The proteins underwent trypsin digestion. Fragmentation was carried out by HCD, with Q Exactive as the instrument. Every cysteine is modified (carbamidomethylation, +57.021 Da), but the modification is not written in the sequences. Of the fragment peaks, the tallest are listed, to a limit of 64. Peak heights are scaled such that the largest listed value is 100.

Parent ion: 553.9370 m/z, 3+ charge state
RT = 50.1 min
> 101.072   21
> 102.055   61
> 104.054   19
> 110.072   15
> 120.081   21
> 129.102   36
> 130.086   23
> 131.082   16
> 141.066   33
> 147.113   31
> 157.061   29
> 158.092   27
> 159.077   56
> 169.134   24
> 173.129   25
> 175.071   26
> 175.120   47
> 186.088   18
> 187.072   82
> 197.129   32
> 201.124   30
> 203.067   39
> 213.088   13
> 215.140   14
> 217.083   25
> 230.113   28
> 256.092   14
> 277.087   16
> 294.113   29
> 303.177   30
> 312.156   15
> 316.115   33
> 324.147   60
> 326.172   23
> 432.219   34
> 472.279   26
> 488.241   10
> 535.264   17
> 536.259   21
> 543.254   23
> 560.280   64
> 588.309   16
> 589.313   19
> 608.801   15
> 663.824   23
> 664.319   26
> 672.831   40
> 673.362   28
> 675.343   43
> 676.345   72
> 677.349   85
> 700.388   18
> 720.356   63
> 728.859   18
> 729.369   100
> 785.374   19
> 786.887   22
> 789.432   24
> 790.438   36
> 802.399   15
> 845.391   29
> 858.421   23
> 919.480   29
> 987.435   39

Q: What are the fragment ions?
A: 101.072 immonium Q; 102.055 immonium E; 158.092 y1-NH3; 175.071 a2; 175.120 y1; 203.067 b2; 303.177 y2; 432.219 y3; 543.254 y4-NH3; 560.280 y4; 608.801 y9²⁺; 663.824 y10-H2O²⁺; 664.319 y10-NH3²⁺; 672.831 y10²⁺; 673.362 y5; 720.356 y11-H2O²⁺; 729.369 y11²⁺; 785.374 y6-NH3; 786.887 y12²⁺; 802.399 y6; 987.435 b8

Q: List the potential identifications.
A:
  SDLQREEELQEQR (near certain)